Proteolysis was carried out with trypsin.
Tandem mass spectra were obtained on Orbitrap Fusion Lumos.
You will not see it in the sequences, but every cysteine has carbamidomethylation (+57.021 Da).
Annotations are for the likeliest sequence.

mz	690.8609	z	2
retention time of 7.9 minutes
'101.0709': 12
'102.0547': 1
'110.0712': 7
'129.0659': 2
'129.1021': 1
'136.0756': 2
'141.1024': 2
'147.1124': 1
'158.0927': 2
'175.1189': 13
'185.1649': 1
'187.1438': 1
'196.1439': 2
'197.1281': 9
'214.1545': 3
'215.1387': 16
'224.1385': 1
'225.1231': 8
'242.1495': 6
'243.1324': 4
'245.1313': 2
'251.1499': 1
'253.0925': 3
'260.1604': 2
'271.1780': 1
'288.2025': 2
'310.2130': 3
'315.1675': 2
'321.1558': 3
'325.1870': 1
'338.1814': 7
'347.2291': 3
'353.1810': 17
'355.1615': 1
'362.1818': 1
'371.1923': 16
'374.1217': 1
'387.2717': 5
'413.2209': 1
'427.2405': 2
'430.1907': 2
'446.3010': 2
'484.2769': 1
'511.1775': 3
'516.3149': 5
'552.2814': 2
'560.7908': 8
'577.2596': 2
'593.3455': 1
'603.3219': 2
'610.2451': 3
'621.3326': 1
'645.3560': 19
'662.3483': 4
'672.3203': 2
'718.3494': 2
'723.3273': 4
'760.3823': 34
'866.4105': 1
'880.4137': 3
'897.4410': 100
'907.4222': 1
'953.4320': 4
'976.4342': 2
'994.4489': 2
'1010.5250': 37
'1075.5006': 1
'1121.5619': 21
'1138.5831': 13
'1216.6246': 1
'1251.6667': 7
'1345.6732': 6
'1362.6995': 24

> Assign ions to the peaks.
y1 = 175.1189; y2 = 288.2025; y3 = 387.2717; y4 = 516.3149; y5 = 645.3560; y6 = 760.3823; y7 = 897.4410; y8 = 1010.5250; y9 = 1138.5831; y10 = 1251.6667; b2 = 243.1324; b3 = 371.1923; b4 = 484.2769; b5 = 621.3326; b8 = 994.4489; y1-NH3 = 158.0927; y2-NH3 = 271.1780; y7-NH3 = 880.4137; y9-NH3 = 1121.5619; y9-H2O 2+ = 560.7908; b2-H2O = 225.1231; b3-H2O = 353.1810; b5-H2O = 603.3219; b6-H2O = 718.3494; b8-H2O = 976.4342; b9-H2O = 1075.5006; a1 = 102.0547; a2 = 215.1387; LQ-CO internal = 214.1545; LQ internal = 242.1495; IH internal = 251.1499; HD internal = 253.0925; DEE internal = 374.1217; HDEE internal = 511.1775; imm. Q = 101.0709; imm. H = 110.0712

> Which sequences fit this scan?
ELQIHDEEVLR
Reliability: 99%

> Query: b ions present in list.
b2, b3, b4, b5 and b8.

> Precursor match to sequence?
That is an error of +2.0 ppm, since the calculated m/z is 690.8595.

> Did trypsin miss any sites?
The peptide contains none.